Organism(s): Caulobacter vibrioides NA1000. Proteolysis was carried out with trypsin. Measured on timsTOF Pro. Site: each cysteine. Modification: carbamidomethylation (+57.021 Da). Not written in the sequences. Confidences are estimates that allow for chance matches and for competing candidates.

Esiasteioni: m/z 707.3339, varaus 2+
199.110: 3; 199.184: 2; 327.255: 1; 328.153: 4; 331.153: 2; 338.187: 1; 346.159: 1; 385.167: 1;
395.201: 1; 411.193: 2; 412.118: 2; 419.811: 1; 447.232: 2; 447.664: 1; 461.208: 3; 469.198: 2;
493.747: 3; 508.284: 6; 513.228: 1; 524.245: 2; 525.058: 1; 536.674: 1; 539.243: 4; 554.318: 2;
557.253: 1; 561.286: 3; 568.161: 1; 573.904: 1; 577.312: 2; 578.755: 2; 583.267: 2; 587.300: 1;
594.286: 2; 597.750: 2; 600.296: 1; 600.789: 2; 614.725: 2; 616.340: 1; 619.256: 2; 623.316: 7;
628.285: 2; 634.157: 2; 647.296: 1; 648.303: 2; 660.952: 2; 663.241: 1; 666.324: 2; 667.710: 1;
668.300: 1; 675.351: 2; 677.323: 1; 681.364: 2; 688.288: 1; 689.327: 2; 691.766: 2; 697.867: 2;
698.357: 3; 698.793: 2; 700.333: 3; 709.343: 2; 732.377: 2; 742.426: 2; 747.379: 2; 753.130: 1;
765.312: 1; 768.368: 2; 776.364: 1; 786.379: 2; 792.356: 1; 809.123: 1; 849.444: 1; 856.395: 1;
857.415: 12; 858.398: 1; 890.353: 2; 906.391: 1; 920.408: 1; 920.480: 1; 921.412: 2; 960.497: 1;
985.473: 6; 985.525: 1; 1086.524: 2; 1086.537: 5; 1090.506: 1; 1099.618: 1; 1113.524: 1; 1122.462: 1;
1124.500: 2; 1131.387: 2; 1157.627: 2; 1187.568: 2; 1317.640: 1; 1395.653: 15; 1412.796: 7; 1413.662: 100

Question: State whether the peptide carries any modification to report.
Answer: None.

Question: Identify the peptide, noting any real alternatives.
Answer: PETTQAYDLGYR
ID confidence: 99%

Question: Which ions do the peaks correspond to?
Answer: 1413.662 [parent] | 857.415 [y7] | 623.316 [y5] | 985.473 [y8] | 508.284 [y4] | 539.243 [b5-H2O] | 328.153 [b3] | 199.110 [a2] | 1187.568 [y10] | 411.193 [b4-H2O] | 786.379 [y6] | 628.285 [b6] | 594.286 [y10^2] | 1086.524 [y9] | 768.368 [y6-H2O] | 600.296 [a6] | 557.253 [b5] | 338.187 [y2] | 395.201 [y3] | 906.391 [b8]